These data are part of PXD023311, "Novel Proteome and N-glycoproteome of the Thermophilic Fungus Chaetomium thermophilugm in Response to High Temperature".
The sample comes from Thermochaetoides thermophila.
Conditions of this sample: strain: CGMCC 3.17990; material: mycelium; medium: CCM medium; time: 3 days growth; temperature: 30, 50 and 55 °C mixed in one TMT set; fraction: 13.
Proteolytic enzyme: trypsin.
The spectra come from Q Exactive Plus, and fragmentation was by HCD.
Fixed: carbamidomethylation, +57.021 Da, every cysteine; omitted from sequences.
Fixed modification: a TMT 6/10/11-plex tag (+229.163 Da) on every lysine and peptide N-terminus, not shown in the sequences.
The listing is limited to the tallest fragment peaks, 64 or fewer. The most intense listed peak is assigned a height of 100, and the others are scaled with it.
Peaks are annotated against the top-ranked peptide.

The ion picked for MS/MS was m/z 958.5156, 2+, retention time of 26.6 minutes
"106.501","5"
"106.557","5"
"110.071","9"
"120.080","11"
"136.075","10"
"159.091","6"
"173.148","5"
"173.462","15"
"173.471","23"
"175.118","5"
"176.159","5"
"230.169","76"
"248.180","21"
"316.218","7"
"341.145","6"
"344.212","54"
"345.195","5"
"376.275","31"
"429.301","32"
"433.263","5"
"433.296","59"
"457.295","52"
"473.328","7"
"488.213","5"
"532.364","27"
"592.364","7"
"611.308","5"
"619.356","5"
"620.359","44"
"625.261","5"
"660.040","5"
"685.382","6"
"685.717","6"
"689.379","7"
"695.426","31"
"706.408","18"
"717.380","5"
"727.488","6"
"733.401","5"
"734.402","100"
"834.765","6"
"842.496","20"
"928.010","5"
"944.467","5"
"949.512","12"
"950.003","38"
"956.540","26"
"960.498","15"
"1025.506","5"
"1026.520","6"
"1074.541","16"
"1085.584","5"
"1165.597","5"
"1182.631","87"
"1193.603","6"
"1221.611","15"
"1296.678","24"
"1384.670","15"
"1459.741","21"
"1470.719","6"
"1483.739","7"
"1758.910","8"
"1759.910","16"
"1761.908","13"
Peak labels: 120.08 [imm(F)], 136.08 [imm(Y)], 230.17 [tag ion], 316.22 [a1], 341.15 [int NPE], 344.21 [b1], 376.28 [y1], 429.30 [a2], 433.30 [y2], 457.30 [b2], 488.21 [int PENF], 532.36 [y3], 592.36 [a3], 620.36 [b3], 695.43 [y4], 706.41 [a4], 717.38 [b4-NH3], 734.40 [b4], 842.50 [y5], 949.51 [p-H2O^2], 950.00 [p-NH3^2], 956.54 [y6], 960.50 [b6], 1074.54 [b7], 1085.58 [y7], 1165.60 [y8-NH3], 1182.63 [y8], 1221.61 [b8], 1296.68 [y9], 1384.67 [b9], 1459.74 [y10], 1483.74 [b10]
Sequences that fit:
1. NIYNPENFYVGK (0.99)
Modifications: only the fixed ones
Molecular formula: C84[13C]8H136N18[15N]2O24
Calculated monoisotopic mass: 1915.0245 Da
Explained intensity: 79%
Backbone bonds with an ion: 11 of 11
Source protein: Tubulin gamma chain (CTHT_0046010, G0S9I5)
Residues: 84-95
Taxon: Chaetomium thermophilum
Observed mass: 1915.017 Da
Order not shown by the fragments: none